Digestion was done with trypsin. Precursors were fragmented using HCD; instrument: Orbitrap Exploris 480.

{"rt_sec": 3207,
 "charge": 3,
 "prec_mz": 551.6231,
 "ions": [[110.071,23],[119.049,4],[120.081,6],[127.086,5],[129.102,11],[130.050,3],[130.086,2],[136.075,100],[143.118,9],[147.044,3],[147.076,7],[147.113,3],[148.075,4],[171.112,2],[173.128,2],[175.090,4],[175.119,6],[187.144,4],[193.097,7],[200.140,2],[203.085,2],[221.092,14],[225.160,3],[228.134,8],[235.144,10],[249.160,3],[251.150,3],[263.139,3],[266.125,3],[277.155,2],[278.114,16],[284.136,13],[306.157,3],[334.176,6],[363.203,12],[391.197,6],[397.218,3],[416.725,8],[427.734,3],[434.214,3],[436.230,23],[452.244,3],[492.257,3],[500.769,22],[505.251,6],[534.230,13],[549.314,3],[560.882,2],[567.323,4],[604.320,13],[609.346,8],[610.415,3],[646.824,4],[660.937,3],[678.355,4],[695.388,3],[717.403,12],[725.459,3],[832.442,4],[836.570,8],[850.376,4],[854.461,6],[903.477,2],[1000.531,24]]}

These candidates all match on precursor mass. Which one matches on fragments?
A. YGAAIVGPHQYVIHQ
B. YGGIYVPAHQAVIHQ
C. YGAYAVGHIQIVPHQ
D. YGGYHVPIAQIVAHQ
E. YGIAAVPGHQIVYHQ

Result: B, YGGIYVPAHQAVIHQ.

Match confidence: 0.99
Ions assigned:
* 110.071 = imm. H
* 130.050 = y1-NH3
* 136.075 = imm. Y
* 143.118 = int GI-CO
* 147.076 = y1
* 171.112 = int GI
* 193.097 = a2
* 221.092 = b2
* 228.134 = int GGI
* 235.144 = int YV-CO
* 249.160 = int IY-CO
* 251.150 = int IH
* 263.139 = int YV
* 266.125 = y2-H2O
* 277.155 = int IY
* 278.114 = b3
* 284.136 = y2
* 306.157 = int PAH
* 334.176 = int GIY
* 363.203 = a4
* 391.197 = b4
* 397.218 = y3
* 416.725 = y7++
* 434.214 = int PAHQ
* 436.230 = int HQAV
* 452.244 = y8++
* 492.257 = y9-NH3++
* 500.769 = y9++
* 505.251 = int PAHQA
* 567.323 = y5
* 604.320 = int PAHQAV
* 678.355 = y6-NH3
* 695.388 = y6
* 832.442 = y7
* 903.477 = y8
* 1000.531 = y9